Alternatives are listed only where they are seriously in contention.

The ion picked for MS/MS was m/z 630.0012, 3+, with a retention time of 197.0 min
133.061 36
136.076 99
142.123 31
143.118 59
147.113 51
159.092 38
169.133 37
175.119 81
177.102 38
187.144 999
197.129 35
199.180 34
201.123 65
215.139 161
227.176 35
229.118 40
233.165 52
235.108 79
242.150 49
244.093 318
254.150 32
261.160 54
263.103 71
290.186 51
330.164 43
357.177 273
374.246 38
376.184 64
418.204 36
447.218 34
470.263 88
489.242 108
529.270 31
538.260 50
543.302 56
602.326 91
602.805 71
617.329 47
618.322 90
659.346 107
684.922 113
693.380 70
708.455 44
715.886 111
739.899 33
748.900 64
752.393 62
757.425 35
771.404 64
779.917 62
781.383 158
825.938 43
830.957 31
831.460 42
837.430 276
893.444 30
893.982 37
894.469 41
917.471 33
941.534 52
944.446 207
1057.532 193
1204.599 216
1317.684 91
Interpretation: TLDQLLFLYYNKNDK (confident, 99%)
Modifications: none; Theoretical neutral mass: 1886.9778 Da; Share of listed intensity explained: 72%; Bond coverage: 11 of 14; Precursor neutral mass: 1886.982 Da; Order taken from the database: T1-L2, N11-K12, N13-D14
What each peak is:
133.061 36 n/a
136.076 99 Imm-Y
142.123 31 n/a
143.118 59 n/a
147.113 51 y_1
159.092 38 n/a
169.133 37 n/a
175.119 81 n/a
177.102 38 n/a
187.144 999 a_2
197.129 35 b_2-H2O
199.180 34 int LL-CO
201.123 65 int LD-CO
215.139 161 b_2
227.176 35 int LL
229.118 40 int LD
233.165 52 int LF-CO
235.108 79 n/a
242.150 49 int QL
244.093 318 int DQ
254.150 32 n/a
261.160 54 int LF
263.103 71 n/a
290.186 51 n/a
330.164 43 b_3
357.177 273 int LDQ
374.246 38 int LLF
376.184 64 y_3
418.204 36 n/a
447.218 34 n/a
470.263 88 int LDQL
489.242 108 n/a
529.270 31 y_8^2+
538.260 50 n/a
543.302 56 n/a
602.326 91 n/a
602.805 71 y_9^2+
617.329 47 n/a
618.322 90 y_5
659.346 107 y_10^2+
684.922 113 n/a
693.380 70 n/a
708.455 44 n/a
715.886 111 y_11^2+
739.899 33 n/a
748.900 64 n/a
752.393 62 n/a
757.425 35 n/a
771.404 64 y_12-NH3^2+
779.917 62 y_12^2+
781.383 158 y_6
825.938 43 n/a
830.957 31 n/a
831.460 42 b_7
837.430 276 y_13^2+
893.444 30 n/a
893.982 37 n/a
894.469 41 n/a
917.471 33 n/a
941.534 52 n/a
944.446 207 y_7
1057.532 193 y_8
1204.599 216 y_9
1317.684 91 y_10

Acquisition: Recorded for this sample: organism: Synechococcus; treatment: cyanophage infection. Peptides were produced with trypsin as the protease. Note that the data were acquired on Q Exactive with HCD fragmentation.